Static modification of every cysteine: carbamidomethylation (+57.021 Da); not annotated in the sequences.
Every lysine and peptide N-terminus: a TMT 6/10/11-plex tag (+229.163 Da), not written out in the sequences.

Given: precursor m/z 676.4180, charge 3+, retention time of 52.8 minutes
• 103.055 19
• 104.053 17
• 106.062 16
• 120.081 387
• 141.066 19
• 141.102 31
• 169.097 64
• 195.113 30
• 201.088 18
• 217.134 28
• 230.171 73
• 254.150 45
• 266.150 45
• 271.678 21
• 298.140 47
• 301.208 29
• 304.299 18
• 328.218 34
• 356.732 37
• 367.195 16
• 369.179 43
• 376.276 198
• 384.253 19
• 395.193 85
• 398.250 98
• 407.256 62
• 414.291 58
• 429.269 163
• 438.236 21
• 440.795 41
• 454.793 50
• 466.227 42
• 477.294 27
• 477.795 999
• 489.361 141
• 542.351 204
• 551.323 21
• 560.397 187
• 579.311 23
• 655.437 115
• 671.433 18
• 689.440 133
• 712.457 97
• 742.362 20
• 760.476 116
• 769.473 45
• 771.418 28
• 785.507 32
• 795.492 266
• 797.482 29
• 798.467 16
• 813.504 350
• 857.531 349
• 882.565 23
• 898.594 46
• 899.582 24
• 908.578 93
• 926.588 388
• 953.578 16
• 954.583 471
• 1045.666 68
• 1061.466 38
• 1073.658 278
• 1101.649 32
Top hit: ALQLGTLFPPAEALK
Reliability: firm, 99%
Modified residues: only the fixed ones | Formula: C90[13C]8H161N19[15N]2O24 | Calculated mass: 2026.2232 Da | Error: +4.4 ppm | Backbone bonds with an ion: 14 of 14 | Protein match: Enoyl-CoA delta isomerase 1, mitochondrial (Eci1, P23965) | Species: Rattus norvegicus | Neutral mass: 2026.232 Da | Order taken from the database: none
Fragment matches: 120.081 immonium F, 141.102 int. PA-CO, 169.097 int. PA, 195.113 int. PP, 201.088 int. AE, 230.171 whole tag, 266.150 int. PPA, 298.140 int. PAE, 301.208 b1, 369.179 int. PAEA, 376.276 y1, 395.193 int. PPAE, 414.291 b2, 429.269 y6^2, 466.227 int. PPAEA, 477.795 y7^2, 489.361 y2, 542.351 b3, 560.397 y3, 579.311 int. PPAEAL, 655.437 b4, 671.433 y4-H2O, 689.440 y4, 712.457 b5, 760.476 y5, 785.507 a6, 795.492 b6-H2O, 798.467 y13-H2O^2, 813.504 b6, 857.531 y6, 898.594 a7, 908.578 b7-H2O, 926.588 b7, 954.583 y7, 1045.666 a8, 1073.658 b8, 1101.649 y8

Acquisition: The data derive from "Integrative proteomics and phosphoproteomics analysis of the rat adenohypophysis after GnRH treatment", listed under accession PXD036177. Sample species: Rattus norvegicus. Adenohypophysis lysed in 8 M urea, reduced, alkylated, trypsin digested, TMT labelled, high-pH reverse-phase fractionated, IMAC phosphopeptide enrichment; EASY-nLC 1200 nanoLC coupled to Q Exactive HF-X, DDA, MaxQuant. Sample details: material: adenohypophysis; multiplexed conditions: negative control and GnRH (gonadorelin) treated. The peptides come from proteins digested with trypsin. Note that fragmentation was by HCD.